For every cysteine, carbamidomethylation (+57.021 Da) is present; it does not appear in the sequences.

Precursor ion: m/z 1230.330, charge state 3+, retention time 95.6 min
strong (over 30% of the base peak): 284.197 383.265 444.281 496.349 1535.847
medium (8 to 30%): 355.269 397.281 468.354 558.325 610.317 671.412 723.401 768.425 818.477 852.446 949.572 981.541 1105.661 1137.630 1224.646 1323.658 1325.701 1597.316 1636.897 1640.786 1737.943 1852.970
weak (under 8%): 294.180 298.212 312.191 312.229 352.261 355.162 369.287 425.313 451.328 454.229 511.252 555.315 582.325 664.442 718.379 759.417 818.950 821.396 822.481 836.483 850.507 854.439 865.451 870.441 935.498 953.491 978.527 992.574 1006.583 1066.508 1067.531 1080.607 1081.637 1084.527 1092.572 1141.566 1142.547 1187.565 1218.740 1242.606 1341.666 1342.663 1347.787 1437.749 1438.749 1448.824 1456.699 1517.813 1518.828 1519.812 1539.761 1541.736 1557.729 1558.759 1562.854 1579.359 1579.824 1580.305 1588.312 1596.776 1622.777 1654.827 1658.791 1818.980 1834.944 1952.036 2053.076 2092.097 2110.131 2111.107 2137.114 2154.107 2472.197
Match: ALVVIPAGEVGVIETMGTVDTTPLTSGVYFLNPLSK
Conf.: 0.99
Modified residues: none
Chemical formula: C168H274N38O52S
Monoisotopic mass: 3687.9685 Da
Matched intensity: 70%
Backbone bonds with an ion: 24 of 35
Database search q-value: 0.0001
Protein: Slr1768 protein (slr1768, P73049)
Taxon: Synechocystis sp.
Measured neutral mass: 3687.968 Da
Residues the ladder does not order: A1-V3, P6-A7, G8-E9, G11-V12, M16-G17, P23-L24, T25-S26, P33-K36
Peak labels: 284.197: b3, 294.180: internal-TPL-H2O, 312.191: internal-TPL, 312.229: internal-LVV, 355.162: internal-PAGE, 355.269: a4, 383.265: b4, 425.313: internal-LVVI, 444.281: y4, 454.229: internal-PAGEV, 468.354: a5, 496.349: b5, 511.252: internal-PAGEVG, 555.315: internal-PLTSGV, 558.325: y5, 664.442: b7, 671.412: y6, 759.417: y14-H2O++, 768.425: y14++, 818.477: y7, 818.950: y15++, 850.507: b9, 949.572: b10, 981.541: y8, 1080.607: y9, 1105.661: b12, 1137.630: y10, 1218.740: b13, 1325.701: y12, 1347.787: b14, 1448.824: b15, 1518.828: y14-NH3, 1535.847: y14, 1588.312: y31-H2O++, 1597.316: y31++, 1636.897: b17, 1737.943: b18, 1834.944: y17-H2O, 1852.970: y17, 1952.036: b20, 2053.076: b21, 2092.097: y20-H2O

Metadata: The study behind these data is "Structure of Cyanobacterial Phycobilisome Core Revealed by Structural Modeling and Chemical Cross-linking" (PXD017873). Species of origin: Synechocystis sp. PCC 6803 substr. GT-S. Sample details: treatment: BS3 chemical cross-linking. The proteins underwent trypsin digestion. Tandem mass spectra were obtained on Q Exactive HF.